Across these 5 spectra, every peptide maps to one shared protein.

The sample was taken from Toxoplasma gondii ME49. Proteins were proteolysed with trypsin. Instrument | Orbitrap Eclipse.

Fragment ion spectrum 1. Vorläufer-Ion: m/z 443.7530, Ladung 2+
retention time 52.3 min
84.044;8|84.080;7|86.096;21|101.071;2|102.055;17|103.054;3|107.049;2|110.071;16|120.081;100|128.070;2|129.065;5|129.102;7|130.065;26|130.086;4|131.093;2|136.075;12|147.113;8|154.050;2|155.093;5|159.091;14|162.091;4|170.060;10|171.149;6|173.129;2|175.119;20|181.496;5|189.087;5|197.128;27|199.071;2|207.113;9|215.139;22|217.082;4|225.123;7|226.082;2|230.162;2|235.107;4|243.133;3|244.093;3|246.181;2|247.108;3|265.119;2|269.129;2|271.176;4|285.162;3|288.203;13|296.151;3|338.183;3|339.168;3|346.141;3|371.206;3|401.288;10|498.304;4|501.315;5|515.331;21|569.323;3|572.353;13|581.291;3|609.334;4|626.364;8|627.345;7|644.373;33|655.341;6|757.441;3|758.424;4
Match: ELENLLR (confidence 0.99)
Annotation: 644.373: y5, 215.139: a2, 86.096: L/I immonium, 515.331: y4, 175.119: y1, 102.055: a1, 288.203: y2, 401.288: y3, 626.364: y5-H2O, 84.044: E-H2O immonium, 627.345: y5-NH3, 225.123: b2-H2O, 271.176: y2-NH3, 498.304: y4-NH3, 243.133: b2, 581.291: b5-H2O

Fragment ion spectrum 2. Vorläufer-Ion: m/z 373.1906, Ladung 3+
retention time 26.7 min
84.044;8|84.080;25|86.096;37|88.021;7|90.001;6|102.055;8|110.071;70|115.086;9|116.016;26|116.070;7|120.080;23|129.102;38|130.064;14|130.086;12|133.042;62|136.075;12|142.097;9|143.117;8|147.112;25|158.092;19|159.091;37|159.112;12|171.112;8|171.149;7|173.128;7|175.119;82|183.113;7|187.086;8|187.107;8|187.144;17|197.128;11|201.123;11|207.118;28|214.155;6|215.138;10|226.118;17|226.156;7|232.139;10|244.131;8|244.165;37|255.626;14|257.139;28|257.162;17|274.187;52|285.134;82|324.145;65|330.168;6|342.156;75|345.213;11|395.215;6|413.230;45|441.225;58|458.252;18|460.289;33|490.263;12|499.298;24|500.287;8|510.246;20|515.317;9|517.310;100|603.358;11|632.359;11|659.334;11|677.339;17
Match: HFGVC(cam)GSVVR (confidence 0.99)
Annotation: 517.310: y5, 175.119: y1, 285.134: b2, 342.156: b3, 110.071: H immonium, 324.145: b3-H2O, 133.042: C(cam) immonium, 441.225: b4, 274.187: y2, 413.230: a4, 460.289: y4, 257.139: a2, 499.298: y5-H2O, 120.080: F immonium, 158.092: y1-NH3, 677.339: y6, 226.118: internal GSV-H2O, 257.162: y2-NH3, 159.112: internal SV-CO, 659.334: y6-H2O, 500.287: y5-NH3, 187.107: internal SV, 244.131: internal GSV, 330.168: y6-H2O²⁺

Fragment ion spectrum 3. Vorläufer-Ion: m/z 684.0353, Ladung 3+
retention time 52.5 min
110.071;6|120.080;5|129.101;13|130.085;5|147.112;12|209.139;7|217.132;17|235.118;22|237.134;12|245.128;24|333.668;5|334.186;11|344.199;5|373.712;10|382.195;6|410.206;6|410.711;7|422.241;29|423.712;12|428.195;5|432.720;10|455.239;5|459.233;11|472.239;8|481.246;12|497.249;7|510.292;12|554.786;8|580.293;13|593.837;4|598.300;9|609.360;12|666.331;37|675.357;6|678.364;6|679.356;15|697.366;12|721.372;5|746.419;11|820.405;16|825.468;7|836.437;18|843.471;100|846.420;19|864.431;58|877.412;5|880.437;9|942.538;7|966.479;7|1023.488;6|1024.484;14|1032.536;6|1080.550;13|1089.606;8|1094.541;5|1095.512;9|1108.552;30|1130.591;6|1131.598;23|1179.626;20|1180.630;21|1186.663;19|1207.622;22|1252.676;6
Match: SGGPRPGGPTPFVPHVYTVK (confidence 0.99)
Annotation: 843.471: y7, 864.431: b10, 666.331: b8, 1108.552: b12, 422.241: y7²⁺, 245.128: internal PF, 235.118: internal PH, 1207.622: b13, 1180.630: a13 isotope, 1179.626: a13, 846.420: b10-H2O, 1186.663: y10, 836.437: a10, 217.132: internal PF-CO, 129.101: y1-H2O, 481.246: b11²⁺, 423.712: b10-H2O²⁺, 510.292: y4, 609.360: y5, 147.112: y1, 697.366: internal PHVYTV, 237.134: internal HV, 746.419: y6, 334.186: internal VPH, 373.712: y6²⁺, 432.720: b10²⁺, 598.300: internal PHVYT, 472.239: b11-H2O²⁺, 1089.606: y9, 554.786: b12²⁺, 209.139: internal HV-CO, 825.468: y7-H2O, 942.538: y8, 497.249: internal PHVY, 382.195: b9²⁺, 110.071: H immonium, 678.364: parent-NH3³⁺, 344.199: internal PFV, 130.085: y1-NH3, 455.239: b5, 333.668: b8²⁺, 120.080: F immonium, 721.372: b15²⁺, 593.837: y10²⁺

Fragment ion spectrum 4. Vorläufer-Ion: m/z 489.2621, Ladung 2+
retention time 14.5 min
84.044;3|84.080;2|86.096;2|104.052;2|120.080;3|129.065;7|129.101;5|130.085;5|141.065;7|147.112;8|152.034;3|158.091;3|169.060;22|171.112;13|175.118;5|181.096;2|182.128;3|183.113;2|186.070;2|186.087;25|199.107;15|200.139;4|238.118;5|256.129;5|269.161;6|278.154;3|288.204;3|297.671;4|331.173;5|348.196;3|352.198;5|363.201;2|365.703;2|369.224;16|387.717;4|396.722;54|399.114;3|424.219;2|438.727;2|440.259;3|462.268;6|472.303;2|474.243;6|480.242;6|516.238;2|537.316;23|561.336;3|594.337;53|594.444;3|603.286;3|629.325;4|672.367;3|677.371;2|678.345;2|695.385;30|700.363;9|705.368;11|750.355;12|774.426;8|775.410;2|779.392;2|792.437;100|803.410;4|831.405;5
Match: GQPTGPAPPR (confidence 0.99)
Annotation: 792.437: y8, 396.722: y8²⁺, 594.337: y6, 695.385: y7, 186.087: b2, 537.316: y5, 169.060: b2-NH3, 369.224: y3, 199.107: internal PT, 171.112: internal PT-CO, 774.426: y8-H2O, 269.161: y5²⁺, 238.118: internal PTG-H2O, 352.198: y3-NH3, 175.118: y1, 256.129: internal PTG, 387.717: y8-H2O²⁺, 297.671: y6²⁺, 803.410: b9, 158.091: a2, 84.044: Q-NH3 immonium, 348.196: y7²⁺, 440.259: y4, 363.201: internal PAPP, 181.096: internal PT-H2O, 677.371: y7-H2O, 424.219: internal PTGPA, 775.410: y8-NH3

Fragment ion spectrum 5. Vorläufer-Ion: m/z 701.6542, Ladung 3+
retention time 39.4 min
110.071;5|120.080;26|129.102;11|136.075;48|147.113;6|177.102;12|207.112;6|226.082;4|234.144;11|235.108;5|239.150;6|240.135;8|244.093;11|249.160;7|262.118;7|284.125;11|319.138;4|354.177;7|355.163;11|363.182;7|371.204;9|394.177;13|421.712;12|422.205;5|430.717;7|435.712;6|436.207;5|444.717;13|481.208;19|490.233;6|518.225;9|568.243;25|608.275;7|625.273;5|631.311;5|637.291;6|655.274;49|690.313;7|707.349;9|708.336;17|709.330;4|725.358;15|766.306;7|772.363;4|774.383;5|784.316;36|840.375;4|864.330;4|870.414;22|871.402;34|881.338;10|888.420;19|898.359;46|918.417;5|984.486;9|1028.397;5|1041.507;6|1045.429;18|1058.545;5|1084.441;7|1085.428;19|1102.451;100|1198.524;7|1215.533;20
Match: QKNPGEAYIGFNESSSC(cam)SK (confidence 0.99)
Annotation: 1102.451: y10, 655.274: y6, 136.075: Y immonium, 898.359: y8, 784.316: y7, 871.402: b8-NH3, 120.080: b2-H2O²⁺, 568.243: y5, 870.414: b8-H2O, 1215.533: y11, 888.420: b8, 481.208: y4, 1085.428: y10-NH3, 1045.429: y9, 708.336: b7-NH3, 725.358: b7, 394.177: y3, 444.717: b8²⁺, 177.102: b3-H2O²⁺, 355.163: internal PGEA, 284.125: internal PGE, 234.144: y2, 129.102: y1-H2O, 244.093: internal NE, 881.338: y8-NH3, 518.225: internal PGEAY, 707.349: b7-H2O, 371.204: b3, 984.486: b9-NH3, 240.135: b2-NH3, 262.118: internal FN, 354.177: b3-NH3, 363.182: b7²⁺, 608.275: y11²⁺, 1084.441: y10-H2O, 766.306: y7-H2O, 207.112: internal AY-CO, 637.291: b6-NH3, 435.712: b8-H2O²⁺, 239.150: b2-H2O, 1041.507: b10-NH3, 147.113: y1, 436.207: b8-NH3²⁺, 1028.397: y9-NH3, 235.108: internal AY, 631.311: internal PGEAYI, 319.138: y6-H2O²⁺, 226.082: internal NE-H2O

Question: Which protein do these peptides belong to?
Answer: RNA recognition motif-containing protein (TGME49_305850, A0A125YMV8).

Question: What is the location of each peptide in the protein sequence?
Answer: SGGPRPGGPTPFVPHVYTVK (85-104), ELENLLR (116-122), HFGVCGSVVR (124-133), QKNPGEAYIGFNESSSCSK (138-156), GQPTGPAPPR (176-185).

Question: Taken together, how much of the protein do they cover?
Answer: Sequence coverage is 18% (66 of 372 residues).